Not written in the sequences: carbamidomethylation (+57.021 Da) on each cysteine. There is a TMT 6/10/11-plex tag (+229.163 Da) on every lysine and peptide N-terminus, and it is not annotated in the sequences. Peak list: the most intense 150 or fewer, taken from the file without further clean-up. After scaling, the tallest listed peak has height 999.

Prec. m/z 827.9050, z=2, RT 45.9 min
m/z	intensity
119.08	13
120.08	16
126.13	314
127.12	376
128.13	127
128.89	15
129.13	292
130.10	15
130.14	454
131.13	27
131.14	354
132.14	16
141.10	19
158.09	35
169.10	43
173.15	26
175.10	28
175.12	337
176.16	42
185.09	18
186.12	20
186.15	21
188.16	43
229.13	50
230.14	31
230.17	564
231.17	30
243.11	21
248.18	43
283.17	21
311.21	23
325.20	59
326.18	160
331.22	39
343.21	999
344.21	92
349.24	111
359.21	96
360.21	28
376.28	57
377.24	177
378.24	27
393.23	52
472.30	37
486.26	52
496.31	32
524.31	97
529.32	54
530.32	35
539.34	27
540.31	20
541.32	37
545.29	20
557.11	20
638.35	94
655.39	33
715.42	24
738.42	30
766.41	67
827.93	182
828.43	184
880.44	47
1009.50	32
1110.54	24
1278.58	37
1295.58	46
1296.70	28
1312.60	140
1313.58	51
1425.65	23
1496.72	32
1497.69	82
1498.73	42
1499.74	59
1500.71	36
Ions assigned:
120.08 Imm-F
126.13 tag reporter
127.12 tag reporter
128.13 tag reporter
129.13 tag reporter
130.14 tag reporter
131.14 tag reporter
132.14 tag reporter iso1
141.10 int. PA-CO
158.09 y1-NH3
169.10 int. PA
175.12 y1
229.13 y2-NH3
230.17 cleaved tag
231.17 cleaved tag iso1
243.11 int. NQ
325.20 y3-H2O
326.18 y3-NH3
343.21 y3
344.21 y3 iso1
349.24 a1
377.24 b1
378.24 b1 iso1
496.31 a2
524.31 b2
638.35 b3
738.42 a4
766.41 b4
880.44 b5
1009.50 b6
1110.54 b7
1278.58 y11
1295.58 b9-NH3
1312.60 b9
Likeliest peptide: FFNQNETSDPAR (high, 99%)
Modifications: only the fixed ones
Formula: C69[13C]4H108N19[15N]O24
Calculated mass: 1653.7950 Da
Precursor mass error: +0.3 ppm
Intensity explained: 75%
Bond coverage: 9 of 11
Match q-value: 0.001

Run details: The study's record names Homo sapiens and Mus musculus. Lysis, reduction/alkylation, SP3 trypsin digestion, TMT isobaric labelling, pooling, offline high pH reversed-phase fractionation; nanoLC C18 with DDA on Orbitrap Fusion Lumos, positive mode. Conditions of this sample: method: TMT isobaric labelling, high pH reversed-phase fractionation, nanoLC-MS/MS DDA; fraction: fraction 11. The protease used was trypsin. Precursors were fragmented using HCD.